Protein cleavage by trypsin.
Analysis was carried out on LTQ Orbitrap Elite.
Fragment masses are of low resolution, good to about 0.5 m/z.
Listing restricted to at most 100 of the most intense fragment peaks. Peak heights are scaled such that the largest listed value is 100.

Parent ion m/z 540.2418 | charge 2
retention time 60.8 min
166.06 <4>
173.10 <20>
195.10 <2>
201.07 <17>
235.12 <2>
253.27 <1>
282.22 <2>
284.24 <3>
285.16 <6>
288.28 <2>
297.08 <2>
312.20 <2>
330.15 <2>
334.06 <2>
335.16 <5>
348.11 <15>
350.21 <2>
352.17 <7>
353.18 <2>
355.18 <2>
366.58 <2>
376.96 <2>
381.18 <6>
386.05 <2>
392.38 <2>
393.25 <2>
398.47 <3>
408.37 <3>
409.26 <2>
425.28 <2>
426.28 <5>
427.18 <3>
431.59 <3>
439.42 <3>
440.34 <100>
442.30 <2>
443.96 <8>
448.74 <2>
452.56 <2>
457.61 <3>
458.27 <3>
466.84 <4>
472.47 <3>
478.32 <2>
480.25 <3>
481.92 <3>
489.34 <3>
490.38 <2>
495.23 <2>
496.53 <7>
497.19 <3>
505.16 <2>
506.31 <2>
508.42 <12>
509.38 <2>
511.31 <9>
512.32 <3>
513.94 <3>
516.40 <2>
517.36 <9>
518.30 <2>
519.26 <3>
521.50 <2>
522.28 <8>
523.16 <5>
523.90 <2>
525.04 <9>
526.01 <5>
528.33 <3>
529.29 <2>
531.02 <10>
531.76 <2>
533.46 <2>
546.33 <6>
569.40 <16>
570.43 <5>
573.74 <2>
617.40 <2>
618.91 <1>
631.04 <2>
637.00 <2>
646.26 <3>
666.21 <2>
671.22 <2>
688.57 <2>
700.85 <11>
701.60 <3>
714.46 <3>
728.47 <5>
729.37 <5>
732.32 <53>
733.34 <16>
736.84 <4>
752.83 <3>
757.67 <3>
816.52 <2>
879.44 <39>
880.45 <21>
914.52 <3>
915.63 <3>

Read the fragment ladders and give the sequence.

A neutral mass of 1078.469 Da follows from the precursor at m/z 540.2418 with charge 2+.

y ions read from the C-terminal end; the starting point is water plus a proton (19.018):
y1 166.06: +147.04 = F
y2 352.17: +186.11 = W
y3 489.34: +137.17 = H
y4 546.33: +56.99 = G
y5 732.32: +185.99 = W
y6 879.44: +147.12 = perhaps F, or M(+15.99)
Beyond the last y ion, up to the whole peptide (MH+): 200.04 = a gap that may be A + E, or L/I + S, or T + V (this step gives no order)

From the N-terminus, the b series, with one proton (1.007) as its origin:
b2 201.07: +200.06 = a gap that may be A + E, or L/I + S, or T + V (this step gives no order)
b3 348.11: +147.04 = perhaps F, or M(+15.99)
b? 728.47: +380.36 = a gap, left open
b? 914.52: +186.05 = W
Last b ion to whole peptide (MH+, less water): 146.95 = F

Reading, N- to C-terminus: [200.06 Da][147.04 Da]WGHWF (unresolved stretches are given as masses).

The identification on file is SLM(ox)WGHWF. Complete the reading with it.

The gap of 200.06 is SL, calculated 200.116.
The gap of 147.04 is M(ox), calculated 147.035.
Its calculated mass is 1078.469 Da, and the precursor gives 1078.469.

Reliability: confident
Peak identities: 166.06 y1, 352.17 y2, 489.34 y3, 546.33 y4, 732.32 y5, 879.44 y6, 440.34 y6^2, 201.07 b2, 348.11 b3, 728.47 b6, 914.52 b7, 330.15 b3-18, 173.10 a2, 531.02 precursor-18^2, 353.18 y2 13C, 733.34 y5 13C, 880.45 y6 13C, 915.63 b7 13C